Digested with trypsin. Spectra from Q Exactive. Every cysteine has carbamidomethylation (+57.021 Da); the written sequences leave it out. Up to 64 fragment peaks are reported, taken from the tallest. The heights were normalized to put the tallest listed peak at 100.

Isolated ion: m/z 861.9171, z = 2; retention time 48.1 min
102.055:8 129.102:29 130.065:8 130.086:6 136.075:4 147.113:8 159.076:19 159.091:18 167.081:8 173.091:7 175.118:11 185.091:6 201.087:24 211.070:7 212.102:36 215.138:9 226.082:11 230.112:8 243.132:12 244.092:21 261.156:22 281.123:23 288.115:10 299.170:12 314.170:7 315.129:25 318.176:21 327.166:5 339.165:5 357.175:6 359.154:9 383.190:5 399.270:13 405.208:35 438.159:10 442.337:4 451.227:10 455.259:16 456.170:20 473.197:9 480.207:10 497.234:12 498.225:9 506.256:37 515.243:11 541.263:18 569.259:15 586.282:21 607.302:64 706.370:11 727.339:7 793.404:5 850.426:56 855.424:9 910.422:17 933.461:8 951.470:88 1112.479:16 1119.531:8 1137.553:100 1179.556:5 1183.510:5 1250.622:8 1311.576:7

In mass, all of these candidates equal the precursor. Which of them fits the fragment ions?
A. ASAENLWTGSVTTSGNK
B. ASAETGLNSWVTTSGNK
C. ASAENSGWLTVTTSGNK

A, i.e. ASAENLWTGSVTTSGNK. The b and y ion matches total 17 for A, 10 for B and 12 for C.

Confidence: secure
Explained peaks: 147.113 = y1, 261.156 = y2, 318.176 = y3, 405.208 = y4, 506.256 = y5, 607.302 = y6, 706.370 = y7, 793.404 = y8, 850.426 = y9, 951.470 = y10, 1137.553 = y11, 1250.622 = y12, 159.076 = b2, 230.112 = b3, 359.154 = b4, 473.197 = b5, 586.282 = b6, 129.102 = y1-H2O, 130.086 = y1-NH3, 933.461 = y10-H2O, 1119.531 = y11-H2O, 212.102 = b3-H2O, 456.170 = b5-NH3, 569.259 = b6-NH3, 173.091 = internal AE-CO, 201.087 = internal AE, 226.082 = internal EN-H2O, 244.092 = internal EN, 315.129 = internal AEN, 339.165 = internal ENL-H2O, 357.175 = internal ENL, 102.055 = imm. E, 159.091 = imm. W